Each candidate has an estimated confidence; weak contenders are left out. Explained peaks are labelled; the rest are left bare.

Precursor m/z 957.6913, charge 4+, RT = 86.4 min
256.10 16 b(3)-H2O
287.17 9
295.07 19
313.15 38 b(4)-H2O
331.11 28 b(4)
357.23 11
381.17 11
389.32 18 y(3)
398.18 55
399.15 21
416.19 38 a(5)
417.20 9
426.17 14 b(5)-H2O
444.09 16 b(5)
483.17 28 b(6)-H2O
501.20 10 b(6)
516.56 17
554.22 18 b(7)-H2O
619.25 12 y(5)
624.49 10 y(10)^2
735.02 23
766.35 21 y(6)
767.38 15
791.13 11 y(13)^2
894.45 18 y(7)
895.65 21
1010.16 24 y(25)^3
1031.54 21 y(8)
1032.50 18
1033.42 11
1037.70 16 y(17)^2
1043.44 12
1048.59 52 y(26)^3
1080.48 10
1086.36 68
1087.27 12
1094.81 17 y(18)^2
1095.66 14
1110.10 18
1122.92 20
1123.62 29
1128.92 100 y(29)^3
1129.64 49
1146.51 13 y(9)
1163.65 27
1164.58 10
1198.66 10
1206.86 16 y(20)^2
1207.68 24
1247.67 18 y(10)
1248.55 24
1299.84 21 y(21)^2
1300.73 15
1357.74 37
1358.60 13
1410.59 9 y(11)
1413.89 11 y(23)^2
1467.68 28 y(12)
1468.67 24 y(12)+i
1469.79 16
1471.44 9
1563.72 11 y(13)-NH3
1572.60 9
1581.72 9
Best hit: EGSGIGAIDSNLDWSHNFTNMLGYTDHQFTELTR at M+1 (speculative, 30%); or EGSGIGAIDSNLDWSHN[Deamidated]FTNMLGYTDHQFTELTR (speculative, 25%); or EGSGIGAIDSNLDWSHNFTN[Deamidated]MLGYTDHQFTELTR (speculative, 10%); or EGSGIGAIDSNLDWSHNFTNMLGYTDHQ[Deamidated]FTELTR (speculative, 10%)

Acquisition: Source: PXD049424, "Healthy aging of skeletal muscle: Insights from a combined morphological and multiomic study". The sample is from Homo sapiens. Conditions of this sample: material: skeletal muscle biopsy; clinical group: healthy (no neuromuscular disorder); extract: whole tissue protein lysate, tryptic digest. The peptides come from proteins digested with trypsin. The instrument in this experiment was Orbitrap Fusion Lumos; ions were fragmented by HCD. MS2 resolution: low (0.5 m/z tolerance).